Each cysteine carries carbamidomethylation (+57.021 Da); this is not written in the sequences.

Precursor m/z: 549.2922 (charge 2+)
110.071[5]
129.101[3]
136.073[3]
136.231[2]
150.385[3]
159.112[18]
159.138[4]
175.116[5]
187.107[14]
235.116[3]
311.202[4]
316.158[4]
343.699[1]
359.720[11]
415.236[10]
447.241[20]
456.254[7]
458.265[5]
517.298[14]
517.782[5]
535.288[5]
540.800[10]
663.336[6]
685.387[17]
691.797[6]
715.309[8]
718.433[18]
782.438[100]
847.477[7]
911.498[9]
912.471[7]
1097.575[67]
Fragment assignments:
110.071	H immonium
159.112	a2
175.116	y1
187.107	b2
235.116	internal PH
447.241	y7-H2O++
663.336	b6
685.387	y5
718.433	y6-CH4SO
782.438	y6
847.477	y7-CH4SO
1097.575	precursor
Peptide: SVEPHLLM[Oxidation]R (0.98)
Formula: C47H80N14O14S | Matched intensity: 70% | Protein match: 1-Acylglycerol-3-phosphate O-acyltransferase 3, isoform E (Agpat3, D5AEK7) | Location: 263-271 | Species: Drosophila melanogaster | Precursor neutral mass: 1096.570 Da | Order taken from the database: S1-V2, H5-L6, L7-M8

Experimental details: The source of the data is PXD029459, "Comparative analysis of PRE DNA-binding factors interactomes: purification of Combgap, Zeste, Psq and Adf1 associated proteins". Material from Drosophila melanogaster was analysed. Affinity purification coupled to mass spectrometry was used to identify proteins associated with four Polycomb Response Element DNA-binding factors (Combgap, Psq, Zeste and Adf1) in Drosophila. Nuclear extracts from S2 cells were immunoprecipitated with polyclonal antibodies against each factor or with non-immune rabbit IgG as a control, each in triplicate. The sample: strain: S2 cells; material: nuclear extract; extract: immunoprecipitation eluate. Proteins were digested with trypsin. MS instrument: Orbitrap Fusion Lumos.